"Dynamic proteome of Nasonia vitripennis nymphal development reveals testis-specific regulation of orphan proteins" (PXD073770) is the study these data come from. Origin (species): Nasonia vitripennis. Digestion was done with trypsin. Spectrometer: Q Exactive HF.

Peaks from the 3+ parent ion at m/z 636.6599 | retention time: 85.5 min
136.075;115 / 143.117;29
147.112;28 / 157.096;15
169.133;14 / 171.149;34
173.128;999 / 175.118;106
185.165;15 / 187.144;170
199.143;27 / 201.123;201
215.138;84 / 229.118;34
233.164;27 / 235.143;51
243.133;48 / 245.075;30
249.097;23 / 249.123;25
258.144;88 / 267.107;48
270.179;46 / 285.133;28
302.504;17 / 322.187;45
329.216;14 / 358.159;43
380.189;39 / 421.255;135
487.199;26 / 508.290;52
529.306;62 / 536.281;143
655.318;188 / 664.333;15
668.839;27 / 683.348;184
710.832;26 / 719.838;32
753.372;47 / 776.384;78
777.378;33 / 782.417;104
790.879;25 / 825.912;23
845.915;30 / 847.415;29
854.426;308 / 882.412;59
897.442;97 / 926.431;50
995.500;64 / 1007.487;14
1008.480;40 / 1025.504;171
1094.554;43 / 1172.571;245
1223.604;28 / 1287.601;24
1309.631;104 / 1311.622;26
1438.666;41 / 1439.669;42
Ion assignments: {"y1 +R": 175.118, "y2 +F": 322.187, "y3 +V": 421.255, "y4 +D": 536.281, "y5 +F": 683.348, "y6 +V": 782.417, "y7 +D": 897.442, "y8 +Q": 1025.504, "y9 +F": 1172.571, "y10 +H": 1309.631, "y10++": 655.318, "y11 +E": 1438.666, "y11++": 719.838, "y12++ +I": 776.384, "y13++ +V": 825.912, "y14++ +G": 854.426, "b2 +SI": 201.123, "b3 +G": 258.144, "y8-H2O": 1007.487, "y8-NH3": 1008.480, "y11-H2O++": 710.832, "y14-NH3++": 845.915, "a2": 173.128, "internal GV": 157.096, "internal IE": 243.133, "internal EH-H2O": 249.097, "internal EH": 267.107, "internal IGV": 270.179, "internal HF": 285.133, "internal IEH": 380.189, "y11 M+1": 1439.669}
Suggested sequence: SIGVIEHFQDVFDVFR
Estimated probability: 0.99
Modifications: none | Formula: C89H130N22O25 | Precursor error: +0.1 ppm | Matched intensity: 73% | Cleavages seen: 14 of 15 | Source protein: Dynein beta chain, ciliary (A0A7M7H569) | Location: 372-387
Apparently also in the isolation window: TLIDELEVIEGMKFDR, 3+, precursor 636.66. Ions: b2 215.138, y6 753.372, y7 882.412, y8 995.500, y10 1223.604